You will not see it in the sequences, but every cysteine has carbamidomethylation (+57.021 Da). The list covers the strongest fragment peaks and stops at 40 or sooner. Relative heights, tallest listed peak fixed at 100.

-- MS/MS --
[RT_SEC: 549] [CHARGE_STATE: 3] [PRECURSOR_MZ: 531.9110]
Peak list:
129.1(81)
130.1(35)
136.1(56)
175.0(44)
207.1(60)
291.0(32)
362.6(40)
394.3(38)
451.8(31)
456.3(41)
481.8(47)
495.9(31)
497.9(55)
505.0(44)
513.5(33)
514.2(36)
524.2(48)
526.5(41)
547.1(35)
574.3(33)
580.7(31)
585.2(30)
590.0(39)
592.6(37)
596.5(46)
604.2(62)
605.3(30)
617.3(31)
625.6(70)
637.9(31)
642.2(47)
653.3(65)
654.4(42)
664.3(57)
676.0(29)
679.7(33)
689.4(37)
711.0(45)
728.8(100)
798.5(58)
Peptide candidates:
1. HEEREDGHGMIQR (prob. 0.99)
Mods: none; Mass error: -0.1 ppm; Cleavages seen: 7 of 12; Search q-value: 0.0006; From protein: Heat shock protein 27 (Hsp27, P02518); Position in protein: 119-131; Measured neutral mass: 1592.711 Da
Ions assigned: 175.0 (y(1)); 495.9 (b(8)^2+); 524.2 (b(9)^2+); 547.1 (y(4)); 590.0 (b(10)^2+); 604.2 (y(5)); 605.3 (y(5) iso1); 664.3 (y(11)^2+); 728.8 (y(12)^2+); 798.5 (y(7))

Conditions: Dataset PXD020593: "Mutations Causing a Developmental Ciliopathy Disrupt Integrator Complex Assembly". The study's record names Drosophila melanogaster and Homo sapiens. Conditions of this sample: strain: S2. Digest: trypsin. Measurements were performed with Orbitrap Fusion as the instrument. The fragment scans are low resolution (about ±0.5 m/z).